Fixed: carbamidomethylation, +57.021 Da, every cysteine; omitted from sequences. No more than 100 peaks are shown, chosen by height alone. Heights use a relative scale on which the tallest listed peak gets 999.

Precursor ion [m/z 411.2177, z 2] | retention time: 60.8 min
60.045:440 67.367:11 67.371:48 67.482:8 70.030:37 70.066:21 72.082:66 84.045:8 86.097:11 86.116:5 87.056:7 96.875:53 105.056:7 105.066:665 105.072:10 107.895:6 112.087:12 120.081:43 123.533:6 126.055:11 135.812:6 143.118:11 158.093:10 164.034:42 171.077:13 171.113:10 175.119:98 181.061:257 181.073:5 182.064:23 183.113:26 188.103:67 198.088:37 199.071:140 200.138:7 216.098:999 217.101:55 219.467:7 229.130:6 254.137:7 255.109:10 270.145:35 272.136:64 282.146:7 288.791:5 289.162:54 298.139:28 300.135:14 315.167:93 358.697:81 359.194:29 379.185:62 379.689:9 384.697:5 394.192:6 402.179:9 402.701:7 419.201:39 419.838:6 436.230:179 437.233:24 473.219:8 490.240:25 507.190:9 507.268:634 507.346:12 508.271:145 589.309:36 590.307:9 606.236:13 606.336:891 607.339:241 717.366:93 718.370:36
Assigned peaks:
175.119	y(1) +R
289.162	y(2) +N
436.230	y(3) +F
507.268	y(4) +A
254.137	y(4)^2
606.336	y(5) +V
216.098	b(2) +SQ
315.167	b(3) +V
158.093	y(1)-NH3
272.136	y(2)-NH3
419.201	y(3)-NH3
490.240	y(4)-NH3
589.309	y(5)-NH3
717.366	y(6)-NH3
198.088	b(2)-H2O
199.071	b(2)-NH3
298.139	b(3)-NH3
60.045	a(1)
188.103	a(2)
402.701	precursor-NH3^2
143.118	int(VA-CO)
171.113	int(VA)
72.082	immonium V
84.045	immonium Q-NH3
87.056	immonium N
112.087	immonium R-NH3
120.081	immonium F
217.101	b(2)+i
437.233	y(3)+i
508.271	y(4)+i
590.307	y(5)-NH3+i
607.339	y(5)+i
718.370	y(6)-NH3+i
Assignment: SQVAFNR, almost certain, 99%
PTMs: none | Chemical formula: C35H56N12O11 | Bond coverage: 5 of 6 | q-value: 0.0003 | Residues whose order the peaks leave open: S1-Q2

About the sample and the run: The sample: organism: Synechococcus; treatment: cyanophage infection. Digestion of the proteins employed trypsin. MS2 spectra: HCD, acquired on Q Exactive.